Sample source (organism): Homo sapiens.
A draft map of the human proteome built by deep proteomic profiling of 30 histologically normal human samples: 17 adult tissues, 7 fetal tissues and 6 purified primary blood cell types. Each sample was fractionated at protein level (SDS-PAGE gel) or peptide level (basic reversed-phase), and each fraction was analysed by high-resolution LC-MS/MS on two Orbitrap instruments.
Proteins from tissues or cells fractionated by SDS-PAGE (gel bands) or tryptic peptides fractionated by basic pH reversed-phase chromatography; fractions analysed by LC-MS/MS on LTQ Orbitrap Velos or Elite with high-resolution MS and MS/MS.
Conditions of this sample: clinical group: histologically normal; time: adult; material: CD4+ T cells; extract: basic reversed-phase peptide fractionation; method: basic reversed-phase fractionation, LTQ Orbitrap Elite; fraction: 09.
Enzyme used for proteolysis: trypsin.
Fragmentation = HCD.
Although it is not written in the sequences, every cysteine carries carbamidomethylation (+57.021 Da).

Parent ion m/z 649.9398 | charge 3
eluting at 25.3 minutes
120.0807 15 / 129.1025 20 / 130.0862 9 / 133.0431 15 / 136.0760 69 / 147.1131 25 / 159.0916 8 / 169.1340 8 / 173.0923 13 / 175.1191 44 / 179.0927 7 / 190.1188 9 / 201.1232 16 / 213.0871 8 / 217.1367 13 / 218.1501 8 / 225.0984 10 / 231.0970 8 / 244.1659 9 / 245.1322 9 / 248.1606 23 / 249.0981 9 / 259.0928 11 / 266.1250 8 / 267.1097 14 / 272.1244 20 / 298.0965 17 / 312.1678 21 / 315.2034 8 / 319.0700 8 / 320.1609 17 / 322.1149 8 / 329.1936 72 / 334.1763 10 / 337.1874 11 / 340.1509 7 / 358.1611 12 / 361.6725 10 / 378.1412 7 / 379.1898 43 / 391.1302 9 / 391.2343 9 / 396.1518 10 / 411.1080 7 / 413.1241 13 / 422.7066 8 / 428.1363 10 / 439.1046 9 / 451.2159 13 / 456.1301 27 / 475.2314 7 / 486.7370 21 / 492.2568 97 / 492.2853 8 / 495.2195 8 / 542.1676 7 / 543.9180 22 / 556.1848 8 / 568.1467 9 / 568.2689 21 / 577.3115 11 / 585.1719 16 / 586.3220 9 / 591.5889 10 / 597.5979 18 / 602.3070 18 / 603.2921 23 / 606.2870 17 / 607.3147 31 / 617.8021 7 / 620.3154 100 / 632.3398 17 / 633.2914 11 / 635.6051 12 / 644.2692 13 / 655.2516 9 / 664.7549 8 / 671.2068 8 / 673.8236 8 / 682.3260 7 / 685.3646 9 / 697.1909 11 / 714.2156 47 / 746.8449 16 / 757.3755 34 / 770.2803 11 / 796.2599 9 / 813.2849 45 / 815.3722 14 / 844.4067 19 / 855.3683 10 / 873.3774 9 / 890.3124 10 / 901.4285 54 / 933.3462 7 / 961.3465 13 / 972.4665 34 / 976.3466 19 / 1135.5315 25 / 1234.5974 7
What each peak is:
175.1191 y1 +R
329.1936 y3 +PG
492.2568 y4 +Y
620.3154 y5 +Q
757.3755 y6 +H
379.1898 y6²⁺
844.4067 y7 +S
422.7066 y7²⁺
901.4285 y8 +G
451.2159 y8²⁺
972.4665 y9 +A
486.7370 y9²⁺
1135.5315 y10 +Y
568.2689 y10²⁺
1234.5974 y11 +V
617.8021 y11²⁺
682.3260 y12²⁺ +E
746.8449 y13²⁺ +E
815.3722 y14²⁺ +H
543.9180 y14³⁺
319.0700 b2 +[Carbamyl]-DC
456.1301 b3 +H
585.1719 b4 +E
714.2156 b5 +E
813.2849 b6 +V
976.3466 b7 +Y
664.7549 b11²⁺
312.1678 y3-NH3
475.2314 y4-NH3
603.2921 y5-NH3
428.1363 a3
644.2692 precursor-NH3³⁺
225.0984 internal SH
231.0970 internal EE-CO
249.0981 internal HE-H2O
259.0928 internal EE
266.1250 internal HQ
267.1097 internal HE
298.0965 internal CH
334.1763 internal VYA
340.1509 internal EEV-H2O
358.1611 internal EEV
378.1412 internal HEE-H2O
396.1518 internal HEE
495.2195 internal HEEV
556.1848 internal CHEE
133.0431 immonium C(cam)
136.0760 immonium Y
Sequence: [Carbamyl]-DCHEEVYAGSHQYPGR
Match confidence: confident, 99%
Competing matches: none
Mods: carbamylation on the N-terminus; Elemental formula: C81H114N26O29S; Explained intensity: 65%; Bonds covered: 13 of 15; Taxon: Homo sapiens; Residues whose order the peaks leave open: D1-C2, P14-G15